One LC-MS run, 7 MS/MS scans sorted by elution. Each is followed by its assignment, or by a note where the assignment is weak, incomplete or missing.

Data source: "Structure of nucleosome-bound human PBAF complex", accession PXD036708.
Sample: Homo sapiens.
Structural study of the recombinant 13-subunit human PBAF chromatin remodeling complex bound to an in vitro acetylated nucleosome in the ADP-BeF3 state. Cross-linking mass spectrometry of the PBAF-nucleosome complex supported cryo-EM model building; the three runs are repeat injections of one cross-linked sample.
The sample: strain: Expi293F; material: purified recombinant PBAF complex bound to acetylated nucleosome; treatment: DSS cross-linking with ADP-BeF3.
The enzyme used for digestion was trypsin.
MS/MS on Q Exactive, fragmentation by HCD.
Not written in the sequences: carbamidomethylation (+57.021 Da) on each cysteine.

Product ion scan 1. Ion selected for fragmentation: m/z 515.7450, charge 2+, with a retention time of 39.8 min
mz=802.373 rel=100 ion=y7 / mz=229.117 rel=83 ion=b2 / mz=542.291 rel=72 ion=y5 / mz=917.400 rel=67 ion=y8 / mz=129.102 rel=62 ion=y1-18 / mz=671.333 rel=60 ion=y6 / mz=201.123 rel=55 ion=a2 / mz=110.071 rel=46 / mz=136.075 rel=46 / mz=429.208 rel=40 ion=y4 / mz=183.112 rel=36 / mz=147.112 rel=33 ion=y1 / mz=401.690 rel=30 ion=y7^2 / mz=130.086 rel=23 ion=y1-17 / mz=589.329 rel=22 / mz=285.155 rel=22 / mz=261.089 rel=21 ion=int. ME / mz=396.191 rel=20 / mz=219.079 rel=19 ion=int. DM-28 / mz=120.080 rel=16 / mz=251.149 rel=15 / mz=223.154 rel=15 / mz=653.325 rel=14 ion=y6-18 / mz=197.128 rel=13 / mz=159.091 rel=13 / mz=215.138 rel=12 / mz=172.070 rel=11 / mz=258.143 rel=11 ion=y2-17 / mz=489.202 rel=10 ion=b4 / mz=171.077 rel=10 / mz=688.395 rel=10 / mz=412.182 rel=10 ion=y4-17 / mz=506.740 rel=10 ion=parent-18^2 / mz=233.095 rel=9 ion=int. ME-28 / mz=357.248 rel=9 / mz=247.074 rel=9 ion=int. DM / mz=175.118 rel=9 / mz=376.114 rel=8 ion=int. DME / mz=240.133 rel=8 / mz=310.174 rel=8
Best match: LDMEID(-18.01)GQK (confidence 0.85)
Protein: SWI/SNF-related matrix-associated actin-dependent regulator of chromatin subfamily B member 1 (SMARCB1, Q12824)

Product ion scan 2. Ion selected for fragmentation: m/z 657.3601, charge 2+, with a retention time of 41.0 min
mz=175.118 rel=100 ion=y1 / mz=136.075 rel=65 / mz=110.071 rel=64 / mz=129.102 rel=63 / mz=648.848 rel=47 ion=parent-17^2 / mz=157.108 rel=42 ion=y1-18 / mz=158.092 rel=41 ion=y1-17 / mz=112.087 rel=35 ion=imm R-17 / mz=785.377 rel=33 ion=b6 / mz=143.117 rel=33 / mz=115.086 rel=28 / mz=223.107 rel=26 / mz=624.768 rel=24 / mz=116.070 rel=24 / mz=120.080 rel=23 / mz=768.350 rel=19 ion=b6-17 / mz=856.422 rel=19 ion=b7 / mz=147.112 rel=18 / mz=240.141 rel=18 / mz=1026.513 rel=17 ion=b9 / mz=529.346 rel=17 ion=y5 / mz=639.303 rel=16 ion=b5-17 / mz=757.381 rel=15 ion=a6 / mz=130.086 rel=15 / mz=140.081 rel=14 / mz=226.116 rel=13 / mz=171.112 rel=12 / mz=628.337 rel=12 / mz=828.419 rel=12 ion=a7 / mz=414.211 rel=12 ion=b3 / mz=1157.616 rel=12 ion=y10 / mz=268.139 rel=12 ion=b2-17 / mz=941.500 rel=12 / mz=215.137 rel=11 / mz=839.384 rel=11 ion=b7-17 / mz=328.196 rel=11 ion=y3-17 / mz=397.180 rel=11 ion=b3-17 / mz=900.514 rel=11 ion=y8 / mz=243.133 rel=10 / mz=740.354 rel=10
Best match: RQELEQ(+0.98)ALGIR (confidence 0.98)
Protein: SWI/SNF-related matrix-associated actin-dependent regulator of chromatin subfamily D member 1 (SMARCD1, Q96GM5)

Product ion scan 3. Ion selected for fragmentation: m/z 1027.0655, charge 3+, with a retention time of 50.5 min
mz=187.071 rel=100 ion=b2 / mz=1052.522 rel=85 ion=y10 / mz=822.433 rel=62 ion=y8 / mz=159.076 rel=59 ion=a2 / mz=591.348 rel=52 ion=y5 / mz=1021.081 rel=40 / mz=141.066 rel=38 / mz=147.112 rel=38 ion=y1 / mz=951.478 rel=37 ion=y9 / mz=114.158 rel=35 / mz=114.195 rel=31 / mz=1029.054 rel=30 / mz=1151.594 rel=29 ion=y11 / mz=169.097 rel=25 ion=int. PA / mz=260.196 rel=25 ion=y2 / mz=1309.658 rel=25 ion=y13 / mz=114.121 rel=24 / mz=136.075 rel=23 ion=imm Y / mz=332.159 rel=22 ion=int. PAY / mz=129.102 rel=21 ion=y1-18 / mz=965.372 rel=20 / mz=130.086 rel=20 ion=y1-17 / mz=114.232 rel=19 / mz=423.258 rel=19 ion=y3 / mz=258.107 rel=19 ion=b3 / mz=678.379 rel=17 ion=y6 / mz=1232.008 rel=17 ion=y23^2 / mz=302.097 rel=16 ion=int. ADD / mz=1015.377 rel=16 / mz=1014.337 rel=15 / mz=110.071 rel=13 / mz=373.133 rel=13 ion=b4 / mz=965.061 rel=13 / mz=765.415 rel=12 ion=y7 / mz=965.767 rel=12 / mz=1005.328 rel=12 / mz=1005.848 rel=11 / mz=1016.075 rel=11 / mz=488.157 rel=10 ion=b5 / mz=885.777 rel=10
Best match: GEADDEDDDEDGQDNQGTVTEGSSPAYLK and a sodium ion in place of a proton (+21.982 Da), position not fixed by the fragments (confidence 0.90)
Protein: Protein polybromo-1 (PBRM1, Q86U86)

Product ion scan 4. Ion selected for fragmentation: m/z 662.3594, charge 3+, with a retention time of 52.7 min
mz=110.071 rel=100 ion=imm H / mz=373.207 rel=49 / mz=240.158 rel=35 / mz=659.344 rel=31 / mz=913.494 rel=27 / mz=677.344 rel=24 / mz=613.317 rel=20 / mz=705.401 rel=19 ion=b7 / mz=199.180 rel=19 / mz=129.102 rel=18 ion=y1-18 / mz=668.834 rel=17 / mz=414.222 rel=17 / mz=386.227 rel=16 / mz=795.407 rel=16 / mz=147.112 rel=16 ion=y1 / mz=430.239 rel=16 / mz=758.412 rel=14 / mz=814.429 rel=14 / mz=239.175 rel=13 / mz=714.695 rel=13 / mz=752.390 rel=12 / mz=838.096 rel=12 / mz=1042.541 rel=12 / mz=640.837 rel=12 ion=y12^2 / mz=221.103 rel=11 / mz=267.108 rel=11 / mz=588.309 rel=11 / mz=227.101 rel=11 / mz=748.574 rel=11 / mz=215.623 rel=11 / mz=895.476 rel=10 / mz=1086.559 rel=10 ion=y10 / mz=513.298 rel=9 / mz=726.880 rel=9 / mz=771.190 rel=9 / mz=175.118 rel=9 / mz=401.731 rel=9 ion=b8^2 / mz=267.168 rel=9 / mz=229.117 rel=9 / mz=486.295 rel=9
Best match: VVAQHVAPPPGIVEIDSEK (confidence 0.60)

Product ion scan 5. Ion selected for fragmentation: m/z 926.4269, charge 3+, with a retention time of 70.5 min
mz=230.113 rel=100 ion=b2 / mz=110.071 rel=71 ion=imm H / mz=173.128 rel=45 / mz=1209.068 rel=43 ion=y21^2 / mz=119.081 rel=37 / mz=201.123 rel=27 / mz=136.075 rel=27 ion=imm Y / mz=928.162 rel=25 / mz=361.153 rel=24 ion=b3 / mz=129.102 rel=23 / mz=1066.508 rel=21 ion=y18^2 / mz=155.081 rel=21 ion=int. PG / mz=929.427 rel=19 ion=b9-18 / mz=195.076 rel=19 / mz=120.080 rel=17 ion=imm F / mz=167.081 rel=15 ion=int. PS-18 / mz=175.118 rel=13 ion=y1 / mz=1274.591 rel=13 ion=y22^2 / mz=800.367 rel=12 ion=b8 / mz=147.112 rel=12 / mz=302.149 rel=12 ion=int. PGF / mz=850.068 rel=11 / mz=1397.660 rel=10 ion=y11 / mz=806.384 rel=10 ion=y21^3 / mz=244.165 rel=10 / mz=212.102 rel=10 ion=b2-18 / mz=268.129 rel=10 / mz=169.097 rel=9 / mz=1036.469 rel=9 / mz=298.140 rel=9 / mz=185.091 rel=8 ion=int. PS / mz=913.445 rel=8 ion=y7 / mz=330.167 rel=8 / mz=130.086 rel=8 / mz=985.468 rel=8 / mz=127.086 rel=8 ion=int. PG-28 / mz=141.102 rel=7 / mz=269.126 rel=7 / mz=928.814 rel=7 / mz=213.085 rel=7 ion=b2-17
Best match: TQMPSTPGFVGYNPYSHLAYNNYR (confidence 0.90)
Protein: SWI/SNF-related matrix-associated actin-dependent regulator of chromatin subfamily E member 1 (SMARCE1, Q969G3)

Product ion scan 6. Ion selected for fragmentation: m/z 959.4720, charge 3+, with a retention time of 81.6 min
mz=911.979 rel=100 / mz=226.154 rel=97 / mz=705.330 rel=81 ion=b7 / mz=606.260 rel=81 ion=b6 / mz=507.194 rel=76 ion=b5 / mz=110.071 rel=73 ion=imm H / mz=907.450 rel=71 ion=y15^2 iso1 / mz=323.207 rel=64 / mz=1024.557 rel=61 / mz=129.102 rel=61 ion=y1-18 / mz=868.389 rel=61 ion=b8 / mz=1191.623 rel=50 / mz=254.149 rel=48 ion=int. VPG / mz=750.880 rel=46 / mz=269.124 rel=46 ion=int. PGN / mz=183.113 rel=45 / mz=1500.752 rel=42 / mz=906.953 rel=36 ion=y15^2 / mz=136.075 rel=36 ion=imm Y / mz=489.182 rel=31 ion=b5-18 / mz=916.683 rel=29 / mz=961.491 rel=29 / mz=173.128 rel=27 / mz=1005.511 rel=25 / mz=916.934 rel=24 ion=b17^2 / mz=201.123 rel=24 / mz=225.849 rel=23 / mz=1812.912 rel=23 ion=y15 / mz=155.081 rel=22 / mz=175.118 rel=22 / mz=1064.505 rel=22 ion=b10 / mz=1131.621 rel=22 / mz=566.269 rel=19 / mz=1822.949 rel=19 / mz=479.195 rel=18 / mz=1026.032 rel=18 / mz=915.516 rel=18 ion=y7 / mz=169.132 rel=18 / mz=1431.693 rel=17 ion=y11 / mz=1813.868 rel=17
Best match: N(-17.03)NASHVVYPVPGNLEEEEWVRPVMK (confidence 0.20) / NN(-17.03)ASHVVYPVPGNLEEEEWVRPVMK (confidence 0.20)

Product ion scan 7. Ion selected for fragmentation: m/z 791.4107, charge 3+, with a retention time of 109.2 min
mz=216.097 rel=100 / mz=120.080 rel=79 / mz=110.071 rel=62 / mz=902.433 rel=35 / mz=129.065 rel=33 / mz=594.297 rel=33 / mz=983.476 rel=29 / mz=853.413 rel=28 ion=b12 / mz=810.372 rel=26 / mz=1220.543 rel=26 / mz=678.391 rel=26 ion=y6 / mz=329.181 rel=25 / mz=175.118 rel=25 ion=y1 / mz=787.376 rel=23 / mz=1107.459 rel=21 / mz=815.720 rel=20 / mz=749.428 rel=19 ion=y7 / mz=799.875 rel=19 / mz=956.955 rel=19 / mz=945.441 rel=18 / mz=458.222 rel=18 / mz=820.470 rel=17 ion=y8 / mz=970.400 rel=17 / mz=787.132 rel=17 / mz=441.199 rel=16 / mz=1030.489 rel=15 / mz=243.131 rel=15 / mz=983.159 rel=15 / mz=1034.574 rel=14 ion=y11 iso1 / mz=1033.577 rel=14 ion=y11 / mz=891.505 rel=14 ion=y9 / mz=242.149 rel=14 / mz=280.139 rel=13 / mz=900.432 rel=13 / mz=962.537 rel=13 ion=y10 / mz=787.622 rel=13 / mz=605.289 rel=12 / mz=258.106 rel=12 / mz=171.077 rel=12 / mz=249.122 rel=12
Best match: AAGGGGPGTAVGATGSGIAAAAAGLAVYR (confidence 0.90)
Protein: SWI/SNF complex subunit SMARCC1 (SMARCC1, Q92922)